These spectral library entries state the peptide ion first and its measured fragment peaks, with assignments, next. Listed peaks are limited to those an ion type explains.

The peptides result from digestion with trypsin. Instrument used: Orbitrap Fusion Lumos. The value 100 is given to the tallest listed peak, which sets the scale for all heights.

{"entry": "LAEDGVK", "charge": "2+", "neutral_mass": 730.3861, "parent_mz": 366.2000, "mz_values": [102.055, 129.102, 130.086, 147.112, 157.097, 157.133, 173.055, 173.091, 185.128, 201.087, 227.065, 228.170, 245.076, 246.180, 272.125, 284.087, 302.098, 303.202, 316.113, 400.216, 418.229, 529.259, 547.271, 600.299, 618.307], "intensity_values": [6, 30, 21, 46, 2, 55, 2, 7, 15, 17, 10, 2, 3, 10, 5, 7, 19, 58, 8, 4, 33, 19, 40, 4, 100], "ion": ["imm E", "y1-H2O+", "y1-NH3+", "y1+", "internal GV", "a2+", "internal DG", "internal AE-CO", "b2+", "internal AE", "internal ED-H2O", "y2-H2O+", "internal ED", "y2+", "internal DGV", "internal EDG-H2O", "internal EDG", "y3+", "internal AED", "y4-H2O+", "y4+", "y5-H2O+", "y5+", "y6-H2O+", "y6+"]}
Reliability: 99%